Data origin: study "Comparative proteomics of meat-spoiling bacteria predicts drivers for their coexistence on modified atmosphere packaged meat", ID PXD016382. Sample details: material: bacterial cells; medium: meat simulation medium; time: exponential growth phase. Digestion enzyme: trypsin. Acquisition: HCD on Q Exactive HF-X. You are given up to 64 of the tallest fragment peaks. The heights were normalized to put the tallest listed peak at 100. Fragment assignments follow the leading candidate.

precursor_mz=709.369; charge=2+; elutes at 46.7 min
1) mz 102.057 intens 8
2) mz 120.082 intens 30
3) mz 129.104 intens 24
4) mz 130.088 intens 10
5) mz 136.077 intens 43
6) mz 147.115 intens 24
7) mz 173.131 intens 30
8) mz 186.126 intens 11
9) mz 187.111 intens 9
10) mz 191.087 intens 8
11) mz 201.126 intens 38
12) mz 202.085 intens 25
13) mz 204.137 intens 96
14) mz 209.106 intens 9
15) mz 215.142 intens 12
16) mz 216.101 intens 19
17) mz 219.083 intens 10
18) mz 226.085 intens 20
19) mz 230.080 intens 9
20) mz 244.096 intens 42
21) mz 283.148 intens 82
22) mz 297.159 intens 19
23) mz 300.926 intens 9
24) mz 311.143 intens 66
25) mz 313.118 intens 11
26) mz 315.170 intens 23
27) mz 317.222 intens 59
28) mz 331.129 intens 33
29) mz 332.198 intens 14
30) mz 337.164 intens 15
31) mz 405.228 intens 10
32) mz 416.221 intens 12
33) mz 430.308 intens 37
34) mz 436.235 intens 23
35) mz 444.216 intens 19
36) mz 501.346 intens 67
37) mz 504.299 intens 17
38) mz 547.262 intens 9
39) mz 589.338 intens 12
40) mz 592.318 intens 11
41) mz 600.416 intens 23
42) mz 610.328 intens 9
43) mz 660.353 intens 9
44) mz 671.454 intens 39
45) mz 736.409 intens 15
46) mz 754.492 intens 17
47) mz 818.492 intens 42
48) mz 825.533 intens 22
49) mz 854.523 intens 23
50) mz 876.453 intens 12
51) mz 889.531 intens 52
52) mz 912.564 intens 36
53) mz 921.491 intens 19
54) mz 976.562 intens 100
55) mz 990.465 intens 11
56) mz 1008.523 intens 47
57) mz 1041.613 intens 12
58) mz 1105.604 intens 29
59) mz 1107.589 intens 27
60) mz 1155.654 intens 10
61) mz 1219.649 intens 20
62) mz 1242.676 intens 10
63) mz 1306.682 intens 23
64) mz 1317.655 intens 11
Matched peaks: 120.082 imm. F; 129.104 y1-18; 130.088 y1-17; 136.077 imm. Y; 147.115 y1; 283.148 a2; 311.143 b2; 315.170 y3-17; 332.198 y3; 589.338 y6; 736.409 y7; 921.491 y9; 1008.523 y10; 1107.589 y11
Top candidate: YFVSGQFSGIGQK (probable) or YFVSGQFSGIQGK (outside chance)
These differ by one swap of neighbours.
Calculated mass: 1416.7038 Da; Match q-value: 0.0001; Measured neutral mass: 1416.723 Da; Order taken from the database: Y1-F2, G5-Q6, S8-I10, G11-Q12